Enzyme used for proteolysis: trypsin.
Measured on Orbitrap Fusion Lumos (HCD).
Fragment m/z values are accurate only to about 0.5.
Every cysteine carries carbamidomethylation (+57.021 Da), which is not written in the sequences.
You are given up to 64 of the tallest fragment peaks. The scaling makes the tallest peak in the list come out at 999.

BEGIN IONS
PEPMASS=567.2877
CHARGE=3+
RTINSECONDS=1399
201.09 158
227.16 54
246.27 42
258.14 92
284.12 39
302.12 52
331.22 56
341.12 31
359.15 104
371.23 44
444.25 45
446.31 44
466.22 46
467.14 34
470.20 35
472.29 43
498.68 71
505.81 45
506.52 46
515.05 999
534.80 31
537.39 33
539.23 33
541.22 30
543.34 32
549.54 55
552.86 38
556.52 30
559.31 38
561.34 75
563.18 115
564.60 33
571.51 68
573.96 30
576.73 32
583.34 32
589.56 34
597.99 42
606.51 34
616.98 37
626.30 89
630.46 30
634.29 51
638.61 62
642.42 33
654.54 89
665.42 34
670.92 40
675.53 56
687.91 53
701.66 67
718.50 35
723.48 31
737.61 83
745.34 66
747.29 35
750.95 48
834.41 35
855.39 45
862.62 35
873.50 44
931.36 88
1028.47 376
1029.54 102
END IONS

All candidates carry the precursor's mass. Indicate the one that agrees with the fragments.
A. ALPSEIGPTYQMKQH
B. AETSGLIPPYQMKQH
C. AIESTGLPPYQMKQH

AETSGLIPPYQMKQH, listed as B. Matched b and y ions stand at 6 for A, 13 for B and 11 for C.

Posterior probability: 99%
Fragment annotation:
- b_2+, 201.09
- b_3+, 302.12
- b_5+, 446.31
- y_7++, 466.22
- y_8++ or b_10++, 515.05
- b_6-H2O+, 541.22
- y_4+, 543.34
- b_6+, 559.31
- y_6+, 834.41
- y_7+, 931.36
- y_8+, 1028.47